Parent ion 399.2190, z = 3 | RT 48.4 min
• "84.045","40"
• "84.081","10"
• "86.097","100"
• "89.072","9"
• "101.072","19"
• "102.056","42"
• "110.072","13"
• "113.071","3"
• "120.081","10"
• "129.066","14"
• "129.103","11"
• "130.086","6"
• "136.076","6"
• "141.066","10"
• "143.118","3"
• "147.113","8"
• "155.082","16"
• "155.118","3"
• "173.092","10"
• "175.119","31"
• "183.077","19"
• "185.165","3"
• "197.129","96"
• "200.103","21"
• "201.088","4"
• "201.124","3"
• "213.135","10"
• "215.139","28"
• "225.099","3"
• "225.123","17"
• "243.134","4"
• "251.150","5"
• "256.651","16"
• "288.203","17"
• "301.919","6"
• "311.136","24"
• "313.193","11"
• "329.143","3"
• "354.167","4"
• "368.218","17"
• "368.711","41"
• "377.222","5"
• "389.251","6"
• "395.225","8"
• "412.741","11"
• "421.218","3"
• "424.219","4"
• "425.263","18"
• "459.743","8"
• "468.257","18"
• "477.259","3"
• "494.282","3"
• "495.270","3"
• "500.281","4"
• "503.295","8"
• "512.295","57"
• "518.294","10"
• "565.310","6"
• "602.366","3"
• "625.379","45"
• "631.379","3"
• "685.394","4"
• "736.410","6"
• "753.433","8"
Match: ELEAQLSHLR
Probability correct: 0.99
Runners-up: n/a
Chemical formula: C51H86N16O17
Calculated monoisotopic mass: 1194.6357 Da
Bonds covered: 8 of 9
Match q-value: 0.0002
Source protein: Ras-related protein Rab-44 (RAB44, Q7Z6P3)
Protein positions: 276-285
Observed mass: 1194.635 Da
Order not fixed by the main ion series: E1-L2
Annotation:
Imm-E-H2O: 84.045
Imm-L/I: 86.097
Imm-Q: 101.072
a1: 102.056
Imm-H: 110.072
int. EA-CO: 173.092
y1: 175.119
int. EA-H2O: 183.077
int. AQ: 200.103
int. EA: 201.088
int. LS: 201.124
y3++: 213.135
a2: 215.139
int. SH: 225.099
b2-H2O: 225.123
b2: 243.134
int. HL: 251.150
y4++: 256.651
y2: 288.203
int. EAQ-H2O: 311.136
y5++: 313.193
int. EAQ: 329.143
b3-H2O: 354.167
y6-H2O++: 368.218
y6-NH3++: 368.711
y6++: 377.222
y7++: 412.741
y3: 425.263
y8-H2O++: 468.257
y8++: 477.259
y4-H2O: 494.282
y4-NH3: 495.270
y4: 512.295
y5: 625.379
y6-NH3: 736.410
y6: 753.433

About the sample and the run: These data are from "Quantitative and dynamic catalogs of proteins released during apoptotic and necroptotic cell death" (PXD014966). Organism of origin: Homo sapiens. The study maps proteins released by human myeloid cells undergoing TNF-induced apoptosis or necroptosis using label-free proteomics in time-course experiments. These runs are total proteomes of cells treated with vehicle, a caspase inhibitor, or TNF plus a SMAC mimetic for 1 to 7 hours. Urea denaturation and sonication, DTT reduction, iodoacetamide alkylation, LysC/trypsin overnight digestion, C18 StageTip cleanup; label-free LC-MS/MS on Orbitrap instruments. The sample: time: 7 h; method: label-free. enzyme=trypsin. Fragmentation was carried out by HCD.